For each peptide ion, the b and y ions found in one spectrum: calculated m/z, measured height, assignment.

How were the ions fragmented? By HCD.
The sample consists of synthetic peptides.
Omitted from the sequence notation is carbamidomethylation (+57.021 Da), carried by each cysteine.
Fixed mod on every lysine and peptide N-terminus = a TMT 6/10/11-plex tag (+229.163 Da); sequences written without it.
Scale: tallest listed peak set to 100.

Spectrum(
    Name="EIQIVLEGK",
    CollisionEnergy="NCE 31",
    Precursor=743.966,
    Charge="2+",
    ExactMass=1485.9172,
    ms2=[(359.213, 76, "b1+"), (376.276, 34, "y1+"), (433.297, 97, "y2+"), (472.297, 57, "b2+"), (562.340, 56, "y3+"), (600.355, 91, "b3+"), (675.424, 94, "y4+"), (713.440, 96, "b4+"), (774.492, 100, "y5+"), (812.508, 93, "b5+"), (887.576, 53, "y6+"), (925.592, 44, "b6+"), (1015.635, 56, "y7+"), (1054.635, 65, "b7+"), (1111.656, 11, "b8+"), (1128.719, 50, "y8+")]
)

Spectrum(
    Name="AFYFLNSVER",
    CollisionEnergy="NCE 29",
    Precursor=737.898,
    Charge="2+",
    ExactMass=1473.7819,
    ms2=[(175.119, 100, "y1+"), (301.207, 68, "b1+"), (304.162, 2, "y2+"), (403.230, 6, "y3+"), (448.276, 41, "b2+"), (490.262, 6, "y4+"), (604.305, 13, "y5+"), (611.339, 37, "b3+"), (717.389, 28, "y6+"), (758.407, 46, "b4+"), (864.457, 31, "y7+"), (871.492, 33, "b5+"), (985.534, 22, "b6+"), (1027.521, 40, "y8+"), (1072.567, 21, "b7+"), (1171.635, 15, "b8+"), (1174.589, 63, "y9+"), (1300.677, 51, "b9+")]
)

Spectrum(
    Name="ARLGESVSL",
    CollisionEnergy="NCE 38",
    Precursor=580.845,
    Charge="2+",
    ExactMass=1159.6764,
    ms2=[(132.102, 38, "y1+"), (219.134, 100, "y2+"), (301.207, 5, "b1+"), (314.211, 5, "b4++"), (378.732, 52, "b5++"), (405.234, 5, "y4+"), (422.248, 96, "b6++"), (457.308, 6, "b2+"), (471.782, 42, "b7++"), (515.298, 70, "b8++"), (627.414, 2, "b4+"), (704.383, 1, "y7+"), (756.457, 13, "b5+"), (843.489, 23, "b6+"), (942.557, 13, "b7+"), (1029.589, 3, "b8+")]
)